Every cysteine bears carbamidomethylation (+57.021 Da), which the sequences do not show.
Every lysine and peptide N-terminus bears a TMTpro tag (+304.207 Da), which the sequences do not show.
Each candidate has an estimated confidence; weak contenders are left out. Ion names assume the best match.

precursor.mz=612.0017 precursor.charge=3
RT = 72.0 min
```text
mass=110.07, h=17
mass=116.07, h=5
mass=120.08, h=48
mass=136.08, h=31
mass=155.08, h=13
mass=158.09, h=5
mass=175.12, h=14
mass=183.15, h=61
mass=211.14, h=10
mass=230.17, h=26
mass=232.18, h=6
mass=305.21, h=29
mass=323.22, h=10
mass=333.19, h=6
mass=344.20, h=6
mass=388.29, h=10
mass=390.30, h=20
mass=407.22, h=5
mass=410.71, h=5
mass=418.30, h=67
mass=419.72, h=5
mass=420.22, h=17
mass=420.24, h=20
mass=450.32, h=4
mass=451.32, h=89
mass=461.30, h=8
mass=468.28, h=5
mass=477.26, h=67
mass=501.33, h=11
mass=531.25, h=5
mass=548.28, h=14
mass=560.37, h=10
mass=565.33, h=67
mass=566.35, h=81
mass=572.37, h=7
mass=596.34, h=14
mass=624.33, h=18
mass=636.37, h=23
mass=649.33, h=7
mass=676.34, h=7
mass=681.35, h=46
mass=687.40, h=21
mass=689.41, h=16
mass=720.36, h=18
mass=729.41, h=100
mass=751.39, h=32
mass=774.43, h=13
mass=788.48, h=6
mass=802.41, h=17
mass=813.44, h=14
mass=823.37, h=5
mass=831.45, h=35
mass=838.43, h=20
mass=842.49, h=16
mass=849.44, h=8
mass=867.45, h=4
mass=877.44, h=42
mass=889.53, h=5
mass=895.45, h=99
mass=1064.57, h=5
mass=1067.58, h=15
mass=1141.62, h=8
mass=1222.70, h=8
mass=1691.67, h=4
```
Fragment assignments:
451.32  y1
566.35  y2
729.41  y3
842.49  y4
418.30  b1
565.33  b2
636.37  b3
751.39  b4
838.43  b5
895.45  b6
501.33  b2-CH4SO
572.37  b3-CH4SO
687.40  b4-CH4SO
774.43  b5-CH4SO
831.45  b6-CH4SO
877.44  b6-H2O
390.30  a1
867.45  a6
155.08  int GP
183.15  int PI-CO
211.14  int PI
136.08  Y immonium
305.21  tag ion
Ranking:
#1 IM[Oxidation]ADSGPIYDK - 99%
Formula: C69[13C]14H134N14[15N]4O25S
Theoretical neutral mass: 1832.9839 Da
Error: -0.4 ppm
Explained intensity: 62%
Cleavages seen: 10 of 10
Protein: Thrombospondin-1 (Thbs1, P35441)

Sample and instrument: Source organism: Mus musculus. Sample conditions: material: chondrocytes; extract: total protein (unenriched); fraction: 03. Digestion: trypsin. These spectra were measured on Orbitrap Fusion Lumos.